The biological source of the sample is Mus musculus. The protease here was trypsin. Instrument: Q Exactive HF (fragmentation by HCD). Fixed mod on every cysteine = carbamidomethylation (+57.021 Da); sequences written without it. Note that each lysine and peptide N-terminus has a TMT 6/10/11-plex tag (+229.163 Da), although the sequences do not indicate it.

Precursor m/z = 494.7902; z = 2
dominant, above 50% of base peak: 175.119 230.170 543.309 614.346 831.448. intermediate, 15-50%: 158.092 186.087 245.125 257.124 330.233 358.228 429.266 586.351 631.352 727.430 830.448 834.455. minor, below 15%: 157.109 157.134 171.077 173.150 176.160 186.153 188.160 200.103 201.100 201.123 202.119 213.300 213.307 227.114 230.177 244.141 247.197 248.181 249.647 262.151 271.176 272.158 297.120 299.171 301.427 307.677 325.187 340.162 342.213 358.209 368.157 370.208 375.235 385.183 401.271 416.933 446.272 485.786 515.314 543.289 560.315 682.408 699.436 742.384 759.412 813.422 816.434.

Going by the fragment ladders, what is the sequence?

Precursor at m/z 494.7902 and 2+, hence neutral mass 987.566 Da.

y series, C-terminal residue first, counted from water plus a proton (19.018):
y1 175.119: +156.101 = R
y2 262.151: +87.032 = S
y3 375.235: +113.084 = L/I
y4 446.272: +71.037 = A
y5 560.315: +114.043 = N
y6 631.352: +71.037 = A
Taking the last y ion from MH+ leaves 357.22 = Q with the terminal +229.16

Reading the b ions from the N-terminus, with a proton (1.007) as the start:
b1 358.228: +357.221 = Q with the terminal +229.16
b2 429.266: +71.038 = A
b3 543.309: +114.043 = N
b4 614.346: +71.037 = A
b5 727.430: +113.084 = L/I
Beyond the last b ion, up to the whole peptide (MH+, less water): 243.13 = perhaps R + S (order unknown)

Spectrum assigned to QANALSR (calc. 987.566 Da). Note that the steps do not separate L from I.

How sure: 99%
Interpreted peaks: 157.109 (y1-H2O+), 158.092 (y1-NH3+), 175.119 (y1+), 186.087 (AN internal), 201.123 (LS internal), 230.170 (intact tag), 244.141 (y2-H2O+), 245.125 (y2-NH3+), 257.124 (ANA internal), 262.151 (y2+), 272.158 (ALS internal), 299.171 (NAL internal), 330.233 (a1+), 358.209 (y3-NH3+), 358.228 (b1+), 370.208 (ANAL internal), 375.235 (y3+), 401.271 (a2+), 429.266 (b2+), 446.272 (y4+), 485.786 (prec-H2O++), 515.314 (a3+), 543.289 (y5-NH3+), 543.309 (b3+), 560.315 (y5+), 586.351 (a4+), 614.346 (b4+), 631.352 (y6+), 699.436 (a5+), 727.430 (b5+)